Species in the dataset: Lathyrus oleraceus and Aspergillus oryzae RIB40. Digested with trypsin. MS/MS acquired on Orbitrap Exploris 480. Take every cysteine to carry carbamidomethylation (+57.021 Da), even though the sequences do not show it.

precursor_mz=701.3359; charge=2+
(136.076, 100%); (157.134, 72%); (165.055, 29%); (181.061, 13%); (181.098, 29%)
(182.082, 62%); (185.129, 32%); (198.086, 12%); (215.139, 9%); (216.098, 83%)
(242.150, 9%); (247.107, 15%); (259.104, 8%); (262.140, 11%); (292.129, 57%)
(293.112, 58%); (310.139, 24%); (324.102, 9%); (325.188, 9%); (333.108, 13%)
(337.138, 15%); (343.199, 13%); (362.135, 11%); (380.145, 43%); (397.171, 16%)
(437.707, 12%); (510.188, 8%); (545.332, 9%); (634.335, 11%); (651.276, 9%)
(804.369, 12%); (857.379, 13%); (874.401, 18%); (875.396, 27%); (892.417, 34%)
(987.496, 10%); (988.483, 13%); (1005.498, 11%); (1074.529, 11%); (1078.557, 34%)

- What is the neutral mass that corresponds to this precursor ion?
  1400.657 Da; that is (m/z − 1.00728) times 2.

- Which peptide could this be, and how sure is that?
  AIGTYQNSGLSQY [99%]

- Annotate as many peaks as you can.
  imm(Y) (136.076); a2 (157.134); y1 (182.082); b2 (185.129); int SQ-H2O (198.086); int SQ (216.098); b3 (242.150); int NSG (259.104); y2-H2O (292.129); y2-NH3 (293.112); y2 (310.139); b4-H2O (325.188); b4 (343.199); y3-NH3 (380.145); y3 (397.171); b9-H2O (874.401); b9-NH3 (875.396); b9 (892.417); b10-H2O (987.496); b10-NH3 (988.483); b10 (1005.498); b11-H2O (1074.529)

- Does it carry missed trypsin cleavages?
  Missed sites: 0.